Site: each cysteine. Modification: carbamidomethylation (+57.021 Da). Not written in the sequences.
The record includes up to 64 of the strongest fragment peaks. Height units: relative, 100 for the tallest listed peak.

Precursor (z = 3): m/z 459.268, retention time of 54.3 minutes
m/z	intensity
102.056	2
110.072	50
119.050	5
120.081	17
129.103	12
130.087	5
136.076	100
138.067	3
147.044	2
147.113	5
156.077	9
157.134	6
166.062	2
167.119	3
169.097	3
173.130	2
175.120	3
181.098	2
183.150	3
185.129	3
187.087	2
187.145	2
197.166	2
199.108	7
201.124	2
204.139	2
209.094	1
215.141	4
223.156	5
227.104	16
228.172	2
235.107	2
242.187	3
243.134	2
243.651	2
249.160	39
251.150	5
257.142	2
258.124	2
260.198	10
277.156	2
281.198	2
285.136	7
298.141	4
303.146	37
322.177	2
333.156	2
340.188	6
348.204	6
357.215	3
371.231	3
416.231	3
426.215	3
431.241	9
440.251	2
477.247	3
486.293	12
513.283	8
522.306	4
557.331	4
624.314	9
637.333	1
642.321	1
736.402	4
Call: KLDFTTLAPELK
P(correct): 90%
Chemical formula: C64H106N14O19; Monoisotopic mass: 1374.7759 Da; Intensity explained: 17%; Backbone bonds with an ion: 6 of 11; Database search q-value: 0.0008; From protein: UDP-N-acetylmuramoylalanine--D-glutamate ligase (murD, A0AA87NQ81); Observed mass: 1374.782 Da; Order taken from the database: K1-L2, F4-L7, P9-E10
Assignments:
147.11  y1
260.20  y2
486.29  y4
243.65  y4 2+
557.33  y5
242.19  b2
357.22  b3
129.10  y1-H2O
130.09  y1-NH3
371.23  y3-H2O
340.19  b3-NH3
102.06  imm. E
120.08  imm. F

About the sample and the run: Sample conditions: material: cell pellet. Protease used: trypsin. The spectra were recorded on Q Exactive.